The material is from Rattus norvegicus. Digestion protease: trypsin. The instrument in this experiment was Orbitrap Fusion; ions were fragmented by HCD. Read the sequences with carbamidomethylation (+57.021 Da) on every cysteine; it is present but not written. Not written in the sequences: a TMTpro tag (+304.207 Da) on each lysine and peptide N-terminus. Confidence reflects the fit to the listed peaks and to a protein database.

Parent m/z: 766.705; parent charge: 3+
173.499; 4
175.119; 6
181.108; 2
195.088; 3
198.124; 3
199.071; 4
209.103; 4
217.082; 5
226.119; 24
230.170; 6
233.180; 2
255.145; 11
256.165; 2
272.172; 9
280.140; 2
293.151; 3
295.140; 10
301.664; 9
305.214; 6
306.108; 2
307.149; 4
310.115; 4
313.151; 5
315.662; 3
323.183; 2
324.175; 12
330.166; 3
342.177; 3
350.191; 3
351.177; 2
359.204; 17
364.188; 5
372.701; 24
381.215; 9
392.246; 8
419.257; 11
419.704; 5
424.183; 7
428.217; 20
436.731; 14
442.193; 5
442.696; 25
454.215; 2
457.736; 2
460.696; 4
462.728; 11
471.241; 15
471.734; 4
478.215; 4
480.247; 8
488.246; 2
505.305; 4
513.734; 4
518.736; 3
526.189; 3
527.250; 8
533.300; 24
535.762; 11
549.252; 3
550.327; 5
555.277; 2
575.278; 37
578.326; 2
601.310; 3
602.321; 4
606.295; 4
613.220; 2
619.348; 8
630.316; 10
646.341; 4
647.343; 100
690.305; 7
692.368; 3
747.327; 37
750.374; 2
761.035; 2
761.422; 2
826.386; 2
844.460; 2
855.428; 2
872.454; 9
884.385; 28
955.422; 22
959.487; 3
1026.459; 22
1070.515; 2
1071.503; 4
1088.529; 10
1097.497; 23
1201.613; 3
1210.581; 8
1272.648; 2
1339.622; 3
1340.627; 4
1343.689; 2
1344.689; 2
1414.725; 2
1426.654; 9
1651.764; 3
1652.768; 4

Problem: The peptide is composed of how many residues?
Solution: 19 residues.

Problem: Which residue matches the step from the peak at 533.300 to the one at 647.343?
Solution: They sit 114.043 apart, and that matches asparagine (N) (residue mass 114.043).

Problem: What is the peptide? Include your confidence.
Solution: NNNPQSELAAAHGDSESPR
Probability: 99%
Other possibilities: n/a

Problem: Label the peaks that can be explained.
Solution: {"y1": 175.119, "int(AH-CO)": 181.108, "int(HG)": 195.088, "int(PQ-CO)": 198.124, "int(SE-H2O)": 199.071, "int(AH)": 209.103, "int(SE)": 217.082, "int(PQ)": 226.119, "y2-NH3": 255.145, "int(LAA)": 256.165, "y2": 272.172, "int(AAH)": 280.140, "int(PQS-H2O)": 295.140, "whole tag": 305.214, "int(HGD)": 310.115, "int(PQS)": 313.151, "int(SEL)": 330.166, "y3-NH3": 342.177, "int(AAAH)": 351.177, "y3": 359.204, "b1": 419.257, "int(PQSE)": 442.193, "y8²⁺": 442.696, "y9²⁺": 478.215, "y4": 488.246, "a2": 505.305, "y10²⁺": 513.734, "b2": 533.300, "y11²⁺": 549.252, "int(PQSEL)": 555.277, "y5": 575.278, "a3": 619.348, "b3-NH3": 630.316, "b3": 647.343, "y6": 690.305, "y7": 747.327, "prec-NH3³⁺": 761.035, "y16²⁺": 826.386, "a5": 844.460, "b5-NH3": 855.428, "b5": 872.454, "y8": 884.385, "y9": 955.422, "b6": 959.487, "y10": 1026.459, "b7-H2O": 1070.515, "b7-NH3": 1071.503, "b7": 1088.529, "y11": 1097.497, "b8": 1201.613, "y12": 1210.581, "b9": 1272.648, "y13": 1339.622, "y13 13C": 1340.627, "b10": 1343.689, "b10 13C": 1344.689, "b11": 1414.725, "y14": 1426.654, "y16": 1651.764, "y16 13C": 1652.768}

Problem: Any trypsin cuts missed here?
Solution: Missed sites: 0.

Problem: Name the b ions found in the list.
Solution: b1, b2, b3, b5, b6, b7, b8, b9, b10 and b11.

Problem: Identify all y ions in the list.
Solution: y1, y2, y3, y4, y5, y6, y7, y8, y9, y10, y11, y12, y13, y14 and y16.

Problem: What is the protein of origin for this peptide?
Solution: Sorbin and SH3 domain containing 1 (Sorbs1, A0ABK0LDC1), residues 1015 to 1033.